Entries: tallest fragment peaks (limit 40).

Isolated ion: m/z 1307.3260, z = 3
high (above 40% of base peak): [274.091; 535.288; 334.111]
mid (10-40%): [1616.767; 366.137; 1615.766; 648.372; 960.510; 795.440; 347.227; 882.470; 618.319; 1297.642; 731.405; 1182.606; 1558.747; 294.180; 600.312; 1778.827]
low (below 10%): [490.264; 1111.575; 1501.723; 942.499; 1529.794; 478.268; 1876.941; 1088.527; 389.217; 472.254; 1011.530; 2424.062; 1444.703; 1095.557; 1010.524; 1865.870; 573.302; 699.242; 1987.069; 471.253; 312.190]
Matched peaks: 347.23 (y3 +ISK); 478.27 (y4 +M); 535.29 (y5 +G); 648.37 (y6 +I); 795.44 (y7 +F); 882.47 (y8 +S); 1010.52 (y9 +Q); 1111.58 (y10 +T); 1182.61 (y11 +A); 1297.64 (y12 +D); 1444.70 (y13 +F); 1501.72 (y14 +G); 1558.75 (y15 +G); 1615.77 (y16 +G); 1778.83 (y17 +Y); 1865.87 (y18 +S); 389.22 (b3 +FIQ); 490.26 (b4 +T); 618.32 (b6 +GA); 731.41 (b7 +I); 960.51 (b10 +TGA); 472.25 (b4-H2O); 600.31 (b6-H2O); 942.50 (b10-H2O); 294.18 (internal-PIT-H2O); 312.19 (internal-PIT); 1011.53 (y9 M+1); 1616.77 (y16 M+1)
Peptide: FIQTGAITGAPITILGQEQDSYGGGFDATQSFIGMISK [0.90]
Elemental formula: C175H271N43O57S
Monoisotopic mass: 3918.9350 Da
Precursor mass error: +5.4 ppm
Explained intensity: 62%
Backbone bonds with an ion: 21 of 37
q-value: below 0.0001
Taxon: Sparus aurata

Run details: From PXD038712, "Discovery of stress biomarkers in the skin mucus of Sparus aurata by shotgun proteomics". Sample organism: Sparus aurata. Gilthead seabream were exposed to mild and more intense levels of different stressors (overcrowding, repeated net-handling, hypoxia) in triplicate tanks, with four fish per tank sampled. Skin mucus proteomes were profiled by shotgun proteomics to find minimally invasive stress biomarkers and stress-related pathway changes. Experimental condition: material: skin mucus; treatment: hypoxia. Proteins were digested with trypsin. Instrument of acquisition: Q Exactive.